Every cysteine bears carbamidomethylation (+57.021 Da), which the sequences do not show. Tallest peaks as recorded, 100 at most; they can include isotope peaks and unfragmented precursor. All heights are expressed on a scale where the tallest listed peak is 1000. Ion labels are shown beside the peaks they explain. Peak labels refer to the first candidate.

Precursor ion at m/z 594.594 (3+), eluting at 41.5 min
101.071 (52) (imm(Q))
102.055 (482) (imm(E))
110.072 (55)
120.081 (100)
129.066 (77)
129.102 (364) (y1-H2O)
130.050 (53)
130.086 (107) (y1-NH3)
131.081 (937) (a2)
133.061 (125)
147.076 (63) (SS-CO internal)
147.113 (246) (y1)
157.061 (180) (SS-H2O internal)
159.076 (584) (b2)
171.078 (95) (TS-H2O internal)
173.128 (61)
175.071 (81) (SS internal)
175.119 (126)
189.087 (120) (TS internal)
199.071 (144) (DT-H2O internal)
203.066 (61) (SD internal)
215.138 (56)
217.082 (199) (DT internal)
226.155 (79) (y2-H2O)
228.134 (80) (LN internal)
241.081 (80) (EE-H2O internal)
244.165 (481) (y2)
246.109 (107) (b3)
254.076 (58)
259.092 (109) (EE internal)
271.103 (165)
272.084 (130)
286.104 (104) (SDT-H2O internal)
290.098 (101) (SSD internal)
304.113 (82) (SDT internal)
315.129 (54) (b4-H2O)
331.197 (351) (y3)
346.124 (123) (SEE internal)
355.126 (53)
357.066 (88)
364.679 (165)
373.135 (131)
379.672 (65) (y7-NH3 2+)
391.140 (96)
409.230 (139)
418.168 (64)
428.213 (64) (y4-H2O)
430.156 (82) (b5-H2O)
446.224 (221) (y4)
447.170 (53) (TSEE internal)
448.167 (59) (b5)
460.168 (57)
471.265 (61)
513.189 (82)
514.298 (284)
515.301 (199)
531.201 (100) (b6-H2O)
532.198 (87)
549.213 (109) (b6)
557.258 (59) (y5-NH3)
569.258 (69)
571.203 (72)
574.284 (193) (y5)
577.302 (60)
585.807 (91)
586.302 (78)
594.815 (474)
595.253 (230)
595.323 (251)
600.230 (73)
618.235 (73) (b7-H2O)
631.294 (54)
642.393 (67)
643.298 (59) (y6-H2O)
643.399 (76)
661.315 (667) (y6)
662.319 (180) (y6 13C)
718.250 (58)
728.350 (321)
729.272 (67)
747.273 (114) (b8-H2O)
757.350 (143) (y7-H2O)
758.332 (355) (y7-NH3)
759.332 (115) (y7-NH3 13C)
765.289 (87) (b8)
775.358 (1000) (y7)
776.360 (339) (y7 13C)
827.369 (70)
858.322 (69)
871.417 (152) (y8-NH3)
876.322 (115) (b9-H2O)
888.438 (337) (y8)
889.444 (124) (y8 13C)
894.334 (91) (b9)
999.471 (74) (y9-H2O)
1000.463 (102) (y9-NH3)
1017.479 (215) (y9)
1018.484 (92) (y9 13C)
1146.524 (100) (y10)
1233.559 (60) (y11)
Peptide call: SASSDTSEELNSQDSPK
Reliability: almost certain
Elemental formula: C69H112N20O35
Calculated monoisotopic mass: 1780.7599 Da
Matched intensity: 70%
Cleavages seen: 14 of 16
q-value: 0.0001
Source protein: Na(+)/H(+) exchange regulatory cofactor NHE-RF1 (Nherf1, P70441)
Order taken from the database: S1-A2, S4-D5

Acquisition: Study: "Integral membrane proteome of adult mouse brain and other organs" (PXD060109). Origin (species): Mus musculus. The proteins underwent trypsin digestion.